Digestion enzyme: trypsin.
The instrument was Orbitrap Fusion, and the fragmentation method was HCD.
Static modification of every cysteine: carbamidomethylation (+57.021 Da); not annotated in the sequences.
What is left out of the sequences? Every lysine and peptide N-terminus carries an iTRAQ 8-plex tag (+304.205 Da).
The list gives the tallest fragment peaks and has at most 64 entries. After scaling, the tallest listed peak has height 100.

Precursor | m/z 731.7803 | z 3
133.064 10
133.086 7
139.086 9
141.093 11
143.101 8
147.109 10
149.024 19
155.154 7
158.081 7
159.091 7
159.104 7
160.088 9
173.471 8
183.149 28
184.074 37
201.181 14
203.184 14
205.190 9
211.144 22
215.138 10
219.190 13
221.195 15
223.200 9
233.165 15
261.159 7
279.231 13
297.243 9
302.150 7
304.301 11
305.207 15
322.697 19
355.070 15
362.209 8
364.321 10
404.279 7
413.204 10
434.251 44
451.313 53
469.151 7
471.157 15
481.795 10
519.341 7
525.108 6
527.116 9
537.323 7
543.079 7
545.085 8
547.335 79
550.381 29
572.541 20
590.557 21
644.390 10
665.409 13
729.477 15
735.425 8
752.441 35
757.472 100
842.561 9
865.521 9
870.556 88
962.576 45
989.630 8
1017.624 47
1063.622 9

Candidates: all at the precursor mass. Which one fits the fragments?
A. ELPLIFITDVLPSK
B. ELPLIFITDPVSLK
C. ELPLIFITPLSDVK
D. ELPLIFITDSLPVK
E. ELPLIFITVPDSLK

Option C: ELPLIFITPLSDVK. Matches among the b and y ions: 10 for A, 10 for B, 14 for C, 11 for D and 10 for E.

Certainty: 99%
Fragment ions: 183.149 -> internal-LP-CO, 211.144 -> internal-LP, 215.138 -> internal-IT, 233.165 -> internal-IF-CO, 261.159 -> internal-IF, 434.251 -> b1, 451.313 -> y1, 481.795 -> y6^2, 519.341 -> a2, 547.335 -> b2, 550.381 -> y2, 644.390 -> b3, 665.409 -> y3, 729.477 -> a4, 735.425 -> y4-NH3, 752.441 -> y4, 757.472 -> b4, 842.561 -> a5, 865.521 -> y5, 870.556 -> b5, 962.576 -> y6, 989.630 -> a6, 1017.624 -> b6, 1063.622 -> y7